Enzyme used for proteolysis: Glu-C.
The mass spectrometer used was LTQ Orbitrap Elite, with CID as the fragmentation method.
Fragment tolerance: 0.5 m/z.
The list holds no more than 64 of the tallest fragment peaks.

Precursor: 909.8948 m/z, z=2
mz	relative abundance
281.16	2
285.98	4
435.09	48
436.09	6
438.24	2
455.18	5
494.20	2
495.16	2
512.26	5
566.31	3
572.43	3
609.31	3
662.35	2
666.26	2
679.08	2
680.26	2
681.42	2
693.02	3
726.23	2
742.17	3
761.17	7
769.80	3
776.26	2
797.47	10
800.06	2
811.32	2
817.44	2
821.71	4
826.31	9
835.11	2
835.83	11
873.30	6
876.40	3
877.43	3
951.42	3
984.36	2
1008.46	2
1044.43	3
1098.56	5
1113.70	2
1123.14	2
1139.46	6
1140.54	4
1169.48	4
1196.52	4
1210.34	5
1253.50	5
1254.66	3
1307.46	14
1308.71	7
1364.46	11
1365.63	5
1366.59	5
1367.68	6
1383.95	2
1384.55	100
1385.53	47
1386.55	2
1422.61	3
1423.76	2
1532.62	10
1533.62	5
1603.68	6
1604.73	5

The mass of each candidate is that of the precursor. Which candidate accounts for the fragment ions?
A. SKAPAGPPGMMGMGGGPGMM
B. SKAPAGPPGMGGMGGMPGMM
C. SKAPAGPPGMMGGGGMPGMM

Answer: B, SKAPAGPPGMGGMGGMPGMM.

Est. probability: 99%
What each peak is:
  281.16 y2
  435.09 y4
  436.09 y4 13C
  438.24 b5-NH3
  455.18 b5
  494.20 b6-H2O
  512.26 b6
  609.31 b7
  811.32 y8
  826.31 b19-H2O^2+
  835.83 b19^2+
  876.40 b10-H2O
  951.42 b11
  1008.46 b12
  1139.46 b13
  1140.54 b13 13C
  1196.52 b14
  1210.34 y13
  1253.50 b15
  1254.66 b15 13C
  1307.46 y14
  1364.46 y15
  1365.63 y15 13C
  1366.59 b16-H2O
  1384.55 b16
  1385.53 b16 13C
  1532.62 y17
  1533.62 y17 13C
  1603.68 y18
  1604.73 y18 13C